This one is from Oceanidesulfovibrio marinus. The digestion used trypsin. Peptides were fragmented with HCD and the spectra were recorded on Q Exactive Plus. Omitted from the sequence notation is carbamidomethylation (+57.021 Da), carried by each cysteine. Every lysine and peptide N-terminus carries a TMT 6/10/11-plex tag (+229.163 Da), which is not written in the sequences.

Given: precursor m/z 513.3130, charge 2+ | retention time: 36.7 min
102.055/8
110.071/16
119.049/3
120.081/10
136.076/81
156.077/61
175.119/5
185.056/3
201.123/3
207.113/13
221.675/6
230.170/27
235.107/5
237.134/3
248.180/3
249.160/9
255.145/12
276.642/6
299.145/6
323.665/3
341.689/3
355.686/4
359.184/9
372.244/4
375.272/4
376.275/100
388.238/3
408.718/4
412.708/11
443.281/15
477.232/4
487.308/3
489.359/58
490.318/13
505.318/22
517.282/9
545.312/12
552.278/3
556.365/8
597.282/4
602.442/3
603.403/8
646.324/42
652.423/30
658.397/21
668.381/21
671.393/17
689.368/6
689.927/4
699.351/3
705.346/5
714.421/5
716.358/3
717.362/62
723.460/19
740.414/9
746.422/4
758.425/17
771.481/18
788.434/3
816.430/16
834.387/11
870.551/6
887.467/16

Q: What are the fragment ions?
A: imm H = 110.071 | y1 = 156.077 | whole tag = 230.170 | y2-H2O = 237.134 | y2 = 255.145 | b3 = 545.312 | b4 = 658.397 | b5 = 771.481 | b6 = 870.551

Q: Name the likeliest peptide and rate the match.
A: ISDIIVH (very likely)

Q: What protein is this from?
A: histidine kinase (E8L03_16570, A0ABX6NIN4), residues 718 to 724; the same sequence is also encoded elsewhere (other genes: 1).

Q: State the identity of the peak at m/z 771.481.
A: m/z 771.481 is labelled b5, which refers to the first 5 residues (ISDII), charge 1+.

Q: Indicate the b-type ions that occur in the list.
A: b3, b4, b5 and b6.